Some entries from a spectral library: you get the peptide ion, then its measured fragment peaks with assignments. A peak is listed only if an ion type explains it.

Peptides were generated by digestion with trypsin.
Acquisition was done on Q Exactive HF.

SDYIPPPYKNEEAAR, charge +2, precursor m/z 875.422
136.076:999 = Y immonium
175.072:38 = a2
175.119:98 = y1
195.114:45 = int. PP
203.066:69 = b2
366.130:354 = b3
587.794:188 = y10^2
636.323:46 = y11^2
636.821:47 = y11^2 iso1
689.329:62 = y6
1077.532:169 = y9
1174.597:185 = y10
1175.583:76 = b10
1271.640:438 = y11
P(correct): 99%

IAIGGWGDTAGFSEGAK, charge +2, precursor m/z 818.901
120.081:314 = F immonium
129.102:219 = y1-H2O
147.113:159 = y1
157.134:748 = a2
159.092:796 = W immonium
185.129:999 = b2
216.113:114 = int. GW-CO
228.134:203 = int. IGG
244.108:126 = int. GW
274.103:167 = int. GDT
275.171:371 = y3
299.171:329 = int. AIGG
301.129:226 = int. GGW
404.216:210 = y4
491.249:661 = y5
638.315:137 = y6
695.334:678 = y7
766.372:341 = y8
867.419:423 = y9
982.448:182 = y10
1039.464:701 = y11
1339.579:233 = y14
1340.589:274 = y14 iso1
P(correct): 99%